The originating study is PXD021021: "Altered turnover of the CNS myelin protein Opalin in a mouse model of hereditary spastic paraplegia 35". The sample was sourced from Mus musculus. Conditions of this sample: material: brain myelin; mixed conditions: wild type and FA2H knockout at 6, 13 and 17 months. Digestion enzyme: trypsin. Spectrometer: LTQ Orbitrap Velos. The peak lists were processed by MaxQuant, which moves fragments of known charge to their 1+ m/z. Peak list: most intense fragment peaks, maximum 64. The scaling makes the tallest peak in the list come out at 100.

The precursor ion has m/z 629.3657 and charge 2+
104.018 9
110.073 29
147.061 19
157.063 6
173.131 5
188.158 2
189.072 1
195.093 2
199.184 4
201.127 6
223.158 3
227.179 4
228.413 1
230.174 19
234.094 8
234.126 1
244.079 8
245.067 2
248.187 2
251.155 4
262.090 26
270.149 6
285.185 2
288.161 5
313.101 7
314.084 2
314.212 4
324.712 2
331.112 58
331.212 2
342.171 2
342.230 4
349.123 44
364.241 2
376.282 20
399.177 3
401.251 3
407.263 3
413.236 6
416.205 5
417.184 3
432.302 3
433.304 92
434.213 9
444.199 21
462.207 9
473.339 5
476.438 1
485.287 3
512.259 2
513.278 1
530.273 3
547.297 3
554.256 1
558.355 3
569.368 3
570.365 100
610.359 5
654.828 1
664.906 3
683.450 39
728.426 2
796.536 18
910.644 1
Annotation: 376.28 = y1, 433.30 = y2, 570.37 = y3, 683.45 = y4, 342.23 = y4(2+), 796.54 = y5, 262.09 = b2, 349.12 = b3, 462.21 = b4, 244.08 = b2-H2O, 331.11 = b3-H2O, 444.20 = b4-H2O, 147.06 = a1, 234.09 = a2, 434.21 = a4, 173.13 = SI-CO internal, 195.09 = HG internal, 199.18 = IL-CO internal, 201.13 = SI internal, 223.16 = LH-CO internal, 227.18 = IL internal, 251.16 = LH internal, 270.15 = SSI-H2O internal, 288.16 = SSI internal, 314.21 = SIL internal, 364.24 = LLH internal, 110.07 = imm. H, 230.17 = intact tag
Peptide: C[+71.0371]SSILLHGK[+229.1629]
Probability correct: 0.99
Formula: C52[13C]4H97N14[15N]O15S | Share of listed intensity explained: 84% | Taxon: Mus musculus | Residues the ladder does not order: C1-S2